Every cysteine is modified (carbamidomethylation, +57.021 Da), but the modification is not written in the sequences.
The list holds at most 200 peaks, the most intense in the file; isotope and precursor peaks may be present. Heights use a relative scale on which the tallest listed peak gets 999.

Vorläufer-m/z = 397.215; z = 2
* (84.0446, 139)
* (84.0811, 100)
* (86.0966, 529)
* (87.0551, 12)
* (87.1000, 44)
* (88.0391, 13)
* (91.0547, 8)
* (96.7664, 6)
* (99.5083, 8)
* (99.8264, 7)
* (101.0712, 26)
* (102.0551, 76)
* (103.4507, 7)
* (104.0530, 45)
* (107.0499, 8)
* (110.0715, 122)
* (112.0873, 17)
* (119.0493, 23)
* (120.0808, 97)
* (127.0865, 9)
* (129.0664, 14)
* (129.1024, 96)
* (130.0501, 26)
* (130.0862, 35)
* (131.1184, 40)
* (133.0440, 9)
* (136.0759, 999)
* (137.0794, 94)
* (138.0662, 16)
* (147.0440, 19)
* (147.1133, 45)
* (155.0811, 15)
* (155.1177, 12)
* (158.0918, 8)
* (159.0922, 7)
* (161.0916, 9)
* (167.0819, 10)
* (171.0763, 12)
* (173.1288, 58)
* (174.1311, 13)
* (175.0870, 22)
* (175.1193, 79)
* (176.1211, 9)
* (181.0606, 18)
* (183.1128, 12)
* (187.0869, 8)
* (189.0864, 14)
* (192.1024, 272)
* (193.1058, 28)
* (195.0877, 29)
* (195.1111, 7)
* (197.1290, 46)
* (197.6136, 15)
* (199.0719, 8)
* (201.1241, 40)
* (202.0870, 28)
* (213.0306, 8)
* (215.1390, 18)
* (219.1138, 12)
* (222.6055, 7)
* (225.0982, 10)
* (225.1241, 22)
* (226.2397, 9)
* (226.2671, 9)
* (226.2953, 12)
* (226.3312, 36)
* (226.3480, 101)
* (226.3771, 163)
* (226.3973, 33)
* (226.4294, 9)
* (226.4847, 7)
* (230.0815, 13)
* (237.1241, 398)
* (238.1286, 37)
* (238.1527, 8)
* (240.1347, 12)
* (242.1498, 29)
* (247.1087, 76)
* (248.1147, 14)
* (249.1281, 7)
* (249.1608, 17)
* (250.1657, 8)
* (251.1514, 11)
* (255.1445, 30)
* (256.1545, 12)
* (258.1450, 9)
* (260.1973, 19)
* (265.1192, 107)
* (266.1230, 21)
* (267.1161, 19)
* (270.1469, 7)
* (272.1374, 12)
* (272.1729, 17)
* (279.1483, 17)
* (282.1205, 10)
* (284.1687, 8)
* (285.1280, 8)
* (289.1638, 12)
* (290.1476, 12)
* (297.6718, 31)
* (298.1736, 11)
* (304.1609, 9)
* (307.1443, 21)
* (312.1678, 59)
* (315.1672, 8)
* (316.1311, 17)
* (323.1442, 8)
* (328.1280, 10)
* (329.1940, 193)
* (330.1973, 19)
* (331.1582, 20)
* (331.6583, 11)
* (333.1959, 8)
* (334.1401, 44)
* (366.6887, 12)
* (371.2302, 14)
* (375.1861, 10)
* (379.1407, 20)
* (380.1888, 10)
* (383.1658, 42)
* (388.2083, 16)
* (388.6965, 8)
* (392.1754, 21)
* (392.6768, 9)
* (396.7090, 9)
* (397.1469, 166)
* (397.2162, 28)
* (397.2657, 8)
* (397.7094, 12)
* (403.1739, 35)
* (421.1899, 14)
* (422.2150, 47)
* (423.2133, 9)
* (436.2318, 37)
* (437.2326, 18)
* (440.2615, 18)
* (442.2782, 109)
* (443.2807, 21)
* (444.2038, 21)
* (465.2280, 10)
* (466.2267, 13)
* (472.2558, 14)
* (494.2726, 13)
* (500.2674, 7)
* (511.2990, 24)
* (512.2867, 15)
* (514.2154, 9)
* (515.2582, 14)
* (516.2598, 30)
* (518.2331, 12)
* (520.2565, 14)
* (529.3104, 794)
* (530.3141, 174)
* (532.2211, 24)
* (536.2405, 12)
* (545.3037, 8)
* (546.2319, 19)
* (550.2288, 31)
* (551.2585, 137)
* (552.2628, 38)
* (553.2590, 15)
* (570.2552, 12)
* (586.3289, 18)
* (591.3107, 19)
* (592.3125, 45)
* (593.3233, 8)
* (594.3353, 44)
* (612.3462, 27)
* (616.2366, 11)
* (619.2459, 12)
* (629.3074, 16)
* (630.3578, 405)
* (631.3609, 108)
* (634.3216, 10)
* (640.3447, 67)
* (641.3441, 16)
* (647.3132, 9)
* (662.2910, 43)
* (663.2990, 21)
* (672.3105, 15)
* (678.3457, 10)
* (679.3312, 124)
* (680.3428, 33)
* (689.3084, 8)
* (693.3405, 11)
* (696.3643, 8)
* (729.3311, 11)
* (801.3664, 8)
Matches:
#1 YTSLGPR, probability 0.99
Matched intensity: 55%
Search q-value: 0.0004
From protein: Ubiquitin carboxyl-terminal hydrolase 8 (USP8, P40818)
Taxon: Homo sapiens
Measured neutral mass: 792.415 Da
Cleavage: one end was not made by the enzyme
Peak annotations:
y1	175.1193
y2	272.1729
y3	329.1940
y4	442.2782
y5	529.3104
y6	630.3578
b2	265.1192
y1-NH3	158.0918
y2-NH3	255.1445
y3-NH3	312.1678
y5-H2O	511.2990
y5-NH3	512.2867
y5-H2O++	256.1545
y6-H2O	612.3462
b2-H2O	247.1087
b3-H2O	334.1401
a2	237.1241
precursor-H2O++	388.2083
precursor++	397.2162
int GP-CO	127.0865
int GP	155.0811
int TS-CO	161.0916
int TS-H2O	171.0763
int SL-CO	173.1288
int SL-H2O	183.1128
int TS	189.0864
int SL	201.1241
int SLG-H2O	240.1347
int SLG	258.1450
imm. L/I	86.0966
imm. R-NH3	112.0873
imm. Y	136.0759
imm. L/I isotope	87.1000
imm. Y isotope	137.0794
int SL-CO isotope	174.1311
y1 isotope	176.1211
a2 isotope	238.1286
b2-H2O isotope	248.1147
b2 isotope	266.1230
y3 isotope	330.1973
y4 isotope	443.2807
y5 isotope	530.3141
y6 isotope	631.3609

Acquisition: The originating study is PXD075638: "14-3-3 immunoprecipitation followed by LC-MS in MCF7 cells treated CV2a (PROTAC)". organism=Homo sapiens. Experimental condition: strain: MCF7; material: cells; extract: pan-14-3-3 immunoprecipitation. Peptides were generated by digestion with trypsin. The spectra come from Orbitrap Exploris 480, and fragmentation was by HCD.